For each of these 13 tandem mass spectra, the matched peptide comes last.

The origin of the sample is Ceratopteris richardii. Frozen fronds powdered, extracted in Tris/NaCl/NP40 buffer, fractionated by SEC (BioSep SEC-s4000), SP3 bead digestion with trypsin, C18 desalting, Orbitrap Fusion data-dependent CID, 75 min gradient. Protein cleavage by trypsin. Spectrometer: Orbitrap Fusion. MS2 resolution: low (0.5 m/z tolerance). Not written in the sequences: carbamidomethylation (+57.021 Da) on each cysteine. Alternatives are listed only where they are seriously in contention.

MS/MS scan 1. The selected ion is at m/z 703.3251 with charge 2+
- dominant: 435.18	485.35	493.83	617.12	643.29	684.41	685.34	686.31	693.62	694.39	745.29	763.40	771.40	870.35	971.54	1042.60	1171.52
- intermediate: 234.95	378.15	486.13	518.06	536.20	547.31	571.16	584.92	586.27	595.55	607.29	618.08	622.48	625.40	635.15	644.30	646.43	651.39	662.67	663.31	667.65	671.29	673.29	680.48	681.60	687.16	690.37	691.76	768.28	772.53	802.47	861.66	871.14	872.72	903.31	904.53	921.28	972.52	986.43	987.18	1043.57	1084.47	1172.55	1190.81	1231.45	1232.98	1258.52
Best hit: SM(ox)EATVQGTYFR (confident)
Chemical formula: C60H92N16O21S
Precursor mass error: +0.9 ppm
Measured neutral mass: 1404.636 Da
Ions assigned: {"234.95": "b2", "435.18": "b4", "485.35": "y3", "518.06": "b5-18", "536.20": "b5", "586.27": "y4", "625.40": "y5-18", "635.15": "b6", "643.29": "y5", "644.30": "y5+i", "694.39": "precursor-18^2", "745.29": "b7-18", "763.40": "b7", "771.40": "y6", "772.53": "y6+i", "802.47": "b8-18", "870.35": "y7", "903.31": "b9-18", "921.28": "b9", "971.54": "y8", "972.52": "y8+i", "1042.60": "y9", "1043.57": "y9+i", "1084.47": "b10", "1171.52": "y10", "1172.55": "y10+i", "1231.45": "b11"}

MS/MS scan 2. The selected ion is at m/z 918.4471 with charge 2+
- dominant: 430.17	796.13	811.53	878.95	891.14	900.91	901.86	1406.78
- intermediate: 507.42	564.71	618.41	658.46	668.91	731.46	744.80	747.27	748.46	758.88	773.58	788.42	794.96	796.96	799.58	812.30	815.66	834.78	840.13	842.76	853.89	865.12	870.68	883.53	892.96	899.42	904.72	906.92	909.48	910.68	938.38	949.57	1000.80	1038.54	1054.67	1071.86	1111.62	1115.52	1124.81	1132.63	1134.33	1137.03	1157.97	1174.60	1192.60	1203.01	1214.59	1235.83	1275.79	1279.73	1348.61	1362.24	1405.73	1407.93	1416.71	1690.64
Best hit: GFYYIEYTIQQPGEK (fairly confident)
Chemical formula: C87H122N18O26
Precursor mass error: +1.0 ppm
Measured neutral mass: 1834.880 Da
Ions assigned: {"430.17": "y4", "773.58": "b6", "799.58": "y7", "883.53": "y8-17", "900.91": "y8", "901.86": "y8+i", "909.48": "precursor-18^2", "1132.63": "b9-18", "1174.60": "y10-18", "1192.60": "y10", "1406.78": "b11", "1407.93": "b11+i"}

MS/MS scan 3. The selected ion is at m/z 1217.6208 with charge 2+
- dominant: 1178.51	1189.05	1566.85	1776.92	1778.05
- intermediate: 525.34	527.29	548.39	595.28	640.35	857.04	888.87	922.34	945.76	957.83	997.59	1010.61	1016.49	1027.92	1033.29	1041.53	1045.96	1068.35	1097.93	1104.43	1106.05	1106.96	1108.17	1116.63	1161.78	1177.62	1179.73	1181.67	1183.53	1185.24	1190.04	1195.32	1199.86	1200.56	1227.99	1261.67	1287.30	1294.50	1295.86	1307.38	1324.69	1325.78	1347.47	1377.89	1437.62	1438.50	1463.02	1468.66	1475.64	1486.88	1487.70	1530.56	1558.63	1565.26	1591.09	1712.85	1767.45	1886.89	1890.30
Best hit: SDLGTALPIEIM(ox)PAGEFQPLYR (fairly confident)
Chemical formula: C110H172N26O34S
Precursor mass error: +0.8 ppm
Measured neutral mass: 2433.227 Da
Ions assigned: {"527.29": "b6-18", "548.39": "y4", "640.35": "b7-18", "945.76": "y16^2", "997.59": "b10", "1116.63": "y20^2", "1177.62": "y10", "1324.69": "y11", "1325.78": "y11+i", "1566.85": "y13", "1776.92": "y15", "1778.05": "y15+i", "1886.89": "b18"}

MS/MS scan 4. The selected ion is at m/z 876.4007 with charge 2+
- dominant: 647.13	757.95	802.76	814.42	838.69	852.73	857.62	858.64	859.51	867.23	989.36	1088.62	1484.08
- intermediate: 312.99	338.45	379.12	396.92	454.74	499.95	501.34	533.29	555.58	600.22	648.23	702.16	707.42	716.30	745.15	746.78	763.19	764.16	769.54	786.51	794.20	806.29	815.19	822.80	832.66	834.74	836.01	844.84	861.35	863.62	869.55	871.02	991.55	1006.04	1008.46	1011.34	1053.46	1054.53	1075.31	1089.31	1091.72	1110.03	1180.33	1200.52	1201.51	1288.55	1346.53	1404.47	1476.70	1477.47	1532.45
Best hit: QM(ox)M(ox)QIVNEPDSVSNK (fairly confident)
Chemical formula: C70H118N20O28S2
Precursor mass error: +0.1 ppm
Measured neutral mass: 1750.787 Da
Ions assigned: {"533.29": "b4-18", "647.13": "b5-17", "648.23": "b5-17+i", "745.15": "b6-18", "763.19": "b6", "867.23": "precursor-18^2", "989.36": "y9", "1088.62": "y10", "1200.52": "b10-18", "1201.51": "y11", "1288.55": "b11-17", "1404.47": "b12", "1476.70": "y13"}

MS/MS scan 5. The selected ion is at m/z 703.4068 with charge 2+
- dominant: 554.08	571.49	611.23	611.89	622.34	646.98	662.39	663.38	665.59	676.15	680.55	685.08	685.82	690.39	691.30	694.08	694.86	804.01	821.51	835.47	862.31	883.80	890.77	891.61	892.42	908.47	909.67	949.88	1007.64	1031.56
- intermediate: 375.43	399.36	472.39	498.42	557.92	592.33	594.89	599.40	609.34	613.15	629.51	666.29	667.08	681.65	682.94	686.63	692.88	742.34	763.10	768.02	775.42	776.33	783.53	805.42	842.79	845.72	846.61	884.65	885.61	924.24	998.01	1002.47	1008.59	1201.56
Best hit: LADVVSLHPVLDK (confident)
Chemical formula: C64H108N16O19
Precursor mass error: +1.0 ppm
Measured neutral mass: 1404.799 Da
Ions assigned: {"399.36": "b4", "498.42": "b5", "554.08": "y10^2", "571.49": "y5", "611.23": "y11^2", "646.98": "y12^2", "694.08": "precursor-18^2", "821.51": "y7", "835.47": "b8", "908.47": "y8", "909.67": "y8+i", "1007.64": "y9", "1008.59": "y9+i", "1031.56": "b10"}

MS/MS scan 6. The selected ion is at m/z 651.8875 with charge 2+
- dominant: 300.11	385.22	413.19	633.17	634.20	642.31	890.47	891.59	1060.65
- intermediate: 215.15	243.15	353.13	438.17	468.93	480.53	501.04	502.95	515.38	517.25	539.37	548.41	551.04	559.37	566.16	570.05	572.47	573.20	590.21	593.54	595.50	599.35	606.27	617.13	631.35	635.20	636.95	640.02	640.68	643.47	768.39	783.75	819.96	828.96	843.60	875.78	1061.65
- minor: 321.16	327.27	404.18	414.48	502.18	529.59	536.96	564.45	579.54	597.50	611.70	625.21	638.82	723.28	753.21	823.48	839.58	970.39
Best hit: IEGLPTLVFVSK (confident)
Chemical formula: C62H103N13O17
Precursor mass error: +0.7 ppm
Measured neutral mass: 1301.760 Da
Ions assigned: {"215.15": "a2", "243.15": "b2", "300.11": "b3", "385.22": "a4", "413.19": "b4", "823.48": "b8", "890.47": "y8", "891.59": "y8+i", "1060.65": "y10", "1061.65": "y10+i"}

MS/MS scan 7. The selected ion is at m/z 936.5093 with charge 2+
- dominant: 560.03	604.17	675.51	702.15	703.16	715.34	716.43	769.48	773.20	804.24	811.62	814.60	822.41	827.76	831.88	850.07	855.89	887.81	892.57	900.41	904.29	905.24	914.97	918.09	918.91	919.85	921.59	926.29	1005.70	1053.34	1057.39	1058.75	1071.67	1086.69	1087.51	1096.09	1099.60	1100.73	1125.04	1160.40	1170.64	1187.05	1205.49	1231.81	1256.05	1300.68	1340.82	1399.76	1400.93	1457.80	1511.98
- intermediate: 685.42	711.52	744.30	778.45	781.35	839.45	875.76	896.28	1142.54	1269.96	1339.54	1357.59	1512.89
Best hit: APVFGTEAGDILQVIDVK (fairly confident)
Chemical formula: C85H138N20O27
Precursor mass error: +0.0 ppm
Measured neutral mass: 1871.004 Da
Ions assigned: {"702.15": "b7", "703.16": "b7+i", "773.20": "b8", "814.60": "y7", "1058.75": "b11", "1099.60": "y10", "1100.73": "y10+i", "1170.64": "y11", "1400.93": "y13", "1457.80": "y14", "1511.98": "b15", "1512.89": "b15+i"}

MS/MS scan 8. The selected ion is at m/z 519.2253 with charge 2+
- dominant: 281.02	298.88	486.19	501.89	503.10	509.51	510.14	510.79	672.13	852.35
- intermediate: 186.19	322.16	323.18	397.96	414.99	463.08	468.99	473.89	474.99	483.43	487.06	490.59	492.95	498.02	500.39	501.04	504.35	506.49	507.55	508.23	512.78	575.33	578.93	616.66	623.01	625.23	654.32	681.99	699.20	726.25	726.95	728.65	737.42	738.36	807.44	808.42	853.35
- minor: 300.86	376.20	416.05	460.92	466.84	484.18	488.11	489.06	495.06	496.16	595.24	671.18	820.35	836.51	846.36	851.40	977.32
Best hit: ANDNDWFR (confident)
Chemical formula: C45H60N14O15
Precursor mass error: -0.2 ppm
Measured neutral mass: 1036.436 Da
Ions assigned: {"186.19": "b2", "322.16": "y2", "414.99": "b4", "508.23": "y3", "510.14": "precursor-18^2", "699.20": "b6-17", "737.42": "y5", "846.36": "b7-17", "852.35": "y6", "853.35": "y6+i"}

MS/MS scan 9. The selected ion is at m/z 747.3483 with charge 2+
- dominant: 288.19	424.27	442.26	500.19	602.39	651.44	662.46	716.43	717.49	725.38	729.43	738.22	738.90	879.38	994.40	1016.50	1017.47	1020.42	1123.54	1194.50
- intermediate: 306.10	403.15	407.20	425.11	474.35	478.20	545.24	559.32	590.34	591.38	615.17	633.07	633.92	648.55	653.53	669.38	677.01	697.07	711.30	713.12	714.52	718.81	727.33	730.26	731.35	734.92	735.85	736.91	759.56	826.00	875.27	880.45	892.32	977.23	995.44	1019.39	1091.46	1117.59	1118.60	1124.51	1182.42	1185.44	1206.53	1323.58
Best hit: AVEAEDYNGAADLR (confident)
Chemical formula: C62H96N18O25
Precursor mass error: +1.8 ppm
Measured neutral mass: 1492.682 Da
Ions assigned: {"288.19": "y2", "403.15": "y3", "474.35": "y4", "500.19": "b5", "545.24": "y5", "602.39": "y6", "615.17": "b6", "662.46": "y12^2", "716.43": "y7", "738.22": "precursor-18^2", "875.27": "b8-17", "879.38": "y8", "880.45": "y8+i", "892.32": "b8", "994.40": "y9", "995.44": "y9+i", "1020.42": "b10", "1091.46": "b11", "1123.54": "y10", "1124.51": "y10+i", "1194.50": "y11", "1206.53": "b12", "1323.58": "y12"}

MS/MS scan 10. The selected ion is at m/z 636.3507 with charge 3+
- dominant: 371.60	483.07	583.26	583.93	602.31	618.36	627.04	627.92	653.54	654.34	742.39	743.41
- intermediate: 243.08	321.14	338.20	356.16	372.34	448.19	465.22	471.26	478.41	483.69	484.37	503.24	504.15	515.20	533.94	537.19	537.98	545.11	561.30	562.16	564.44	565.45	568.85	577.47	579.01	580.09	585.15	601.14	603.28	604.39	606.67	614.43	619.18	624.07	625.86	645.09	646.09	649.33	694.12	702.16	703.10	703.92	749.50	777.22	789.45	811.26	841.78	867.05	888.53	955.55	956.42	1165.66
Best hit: NQLFVPGPVNVPEEVLR (confident)
Chemical formula: C87H139N23O25
Precursor mass error: -0.5 ppm
Measured neutral mass: 1906.030 Da
Ions assigned: {"243.08": "b2", "338.20": "b3-18", "356.16": "b3", "371.60": "y6^2", "478.41": "y8^2", "503.24": "b4", "533.94": "b10^2", "583.26": "b11^2", "602.31": "b5", "603.28": "b5+i", "653.54": "y12^2", "703.10": "y13^2", "742.39": "y6", "743.41": "y6+i", "867.05": "b16^2", "955.55": "y8", "956.42": "y8+i", "1165.66": "b11"}

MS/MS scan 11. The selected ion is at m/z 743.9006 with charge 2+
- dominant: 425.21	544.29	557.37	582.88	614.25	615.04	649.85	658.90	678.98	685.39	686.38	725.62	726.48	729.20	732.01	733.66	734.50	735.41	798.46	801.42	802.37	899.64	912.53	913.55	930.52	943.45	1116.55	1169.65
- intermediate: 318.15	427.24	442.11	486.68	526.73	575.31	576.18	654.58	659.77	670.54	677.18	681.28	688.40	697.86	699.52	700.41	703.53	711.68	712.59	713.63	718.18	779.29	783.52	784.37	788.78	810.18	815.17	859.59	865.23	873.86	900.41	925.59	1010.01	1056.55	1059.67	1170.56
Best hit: GLSLGM(ox)PDGVLINGK (confident)
Chemical formula: C64H111N17O21S
Precursor mass error: +0.4 ppm
Measured neutral mass: 1485.787 Da
Ions assigned: {"318.15": "y3", "544.29": "y5", "557.37": "b6-18", "575.31": "b6", "658.90": "y13^2", "700.41": "y7", "734.50": "precursor-18^2", "798.46": "y8-17", "912.53": "y9", "913.55": "y9+i", "943.45": "b10", "1056.55": "b11", "1059.67": "y10", "1116.55": "y11", "1169.65": "b12", "1170.56": "b12+i"}

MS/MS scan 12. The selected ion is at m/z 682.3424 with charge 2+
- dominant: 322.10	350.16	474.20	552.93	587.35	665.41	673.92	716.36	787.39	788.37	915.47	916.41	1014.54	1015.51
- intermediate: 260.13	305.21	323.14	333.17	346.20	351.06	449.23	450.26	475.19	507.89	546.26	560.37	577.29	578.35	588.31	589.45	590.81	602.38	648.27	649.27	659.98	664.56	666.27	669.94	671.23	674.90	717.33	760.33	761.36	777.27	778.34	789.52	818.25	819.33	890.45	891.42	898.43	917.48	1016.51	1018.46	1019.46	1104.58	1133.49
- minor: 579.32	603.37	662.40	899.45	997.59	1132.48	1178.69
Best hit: WYVQAELQNGR (confident)
Chemical formula: C61H90N18O18
Precursor mass error: +1.6 ppm
Measured neutral mass: 1362.670 Da
Ions assigned: {"322.10": "a2", "333.17": "b2-17", "346.20": "y3", "350.16": "b2", "351.06": "b2+i", "449.23": "b3", "450.26": "b3+i", "474.20": "y4", "475.19": "y4+i", "507.89": "y9^2", "560.37": "b4-17", "577.29": "b4", "578.35": "b4+i", "587.35": "y5", "588.31": "y5+i", "648.27": "b5", "649.27": "b5+i", "716.36": "y6", "717.33": "y6+i", "760.33": "b6-17", "777.27": "b6", "778.34": "b6+i", "787.39": "y7", "788.37": "y7+i", "890.45": "b7", "891.42": "b7+i", "898.43": "y8-17", "915.47": "y8", "916.41": "y8+i", "997.59": "y9-17", "1014.54": "y9", "1018.46": "b8", "1104.58": "a9", "1132.48": "b9"}

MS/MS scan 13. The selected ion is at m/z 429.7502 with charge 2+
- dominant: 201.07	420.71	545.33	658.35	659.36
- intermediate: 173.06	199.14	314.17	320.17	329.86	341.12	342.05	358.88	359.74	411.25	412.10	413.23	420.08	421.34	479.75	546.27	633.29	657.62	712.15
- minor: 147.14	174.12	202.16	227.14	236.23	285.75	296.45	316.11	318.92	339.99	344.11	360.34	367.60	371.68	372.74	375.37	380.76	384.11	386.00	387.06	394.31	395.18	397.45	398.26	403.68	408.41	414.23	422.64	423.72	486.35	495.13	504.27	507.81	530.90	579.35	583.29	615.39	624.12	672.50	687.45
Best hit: AEIGEVLK (fairly confident)
Chemical formula: C38H67N9O13
Precursor mass error: +0.0 ppm
Measured neutral mass: 857.486 Da
Ions assigned: {"147.14": "y1", "173.06": "a2", "201.07": "b2", "314.17": "b3", "341.12": "y3-18", "420.71": "precursor-18^2", "545.33": "y5", "658.35": "y6", "659.36": "y6+i"}